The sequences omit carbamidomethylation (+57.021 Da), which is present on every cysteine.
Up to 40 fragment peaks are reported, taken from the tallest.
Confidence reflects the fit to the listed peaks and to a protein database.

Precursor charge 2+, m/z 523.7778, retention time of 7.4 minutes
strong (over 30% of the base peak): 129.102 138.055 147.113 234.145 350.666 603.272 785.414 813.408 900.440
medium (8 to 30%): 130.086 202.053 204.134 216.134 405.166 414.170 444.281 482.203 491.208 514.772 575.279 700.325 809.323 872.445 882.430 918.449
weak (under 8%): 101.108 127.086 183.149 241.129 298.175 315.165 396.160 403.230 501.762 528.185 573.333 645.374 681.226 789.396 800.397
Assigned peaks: 101.108: imm(K), 129.102: y1-H2O, 130.086: y1-NH3, 147.113: y1, 216.134: y2-H2O, 234.145: y2, 241.129: b2-NH3, 298.175: int PLS, 350.666: b6^2+, 444.281: y4, 514.772: precursor-H2O^2+, 575.279: a5, 603.272: b5, 700.325: b6, 785.414: a7, 789.396: y7, 813.408: b7, 872.445: a8, 882.430: b8-H2O, 900.440: b8
Interpretation: TRESEPLSK (confidence 99%)
Modified residues: none
Formula: C43H75N13O17
Theoretical neutral mass: 1045.5404 Da
Error: +0.6 ppm
Source protein: Monocarboxylate transporter 2 (SLC16A7, O60669)
Protein's organism: Homo sapiens
Observed mass: 1045.541 Da

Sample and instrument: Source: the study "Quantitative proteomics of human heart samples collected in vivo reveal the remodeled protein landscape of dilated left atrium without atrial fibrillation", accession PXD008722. Species sampled: Homo sapiens. Sample details: material: right atrium biopsy; clinical group: mitral valve regurgitation; fraction: 5. Proteolysis: trypsin. These are HCD spectra acquired on Q Exactive.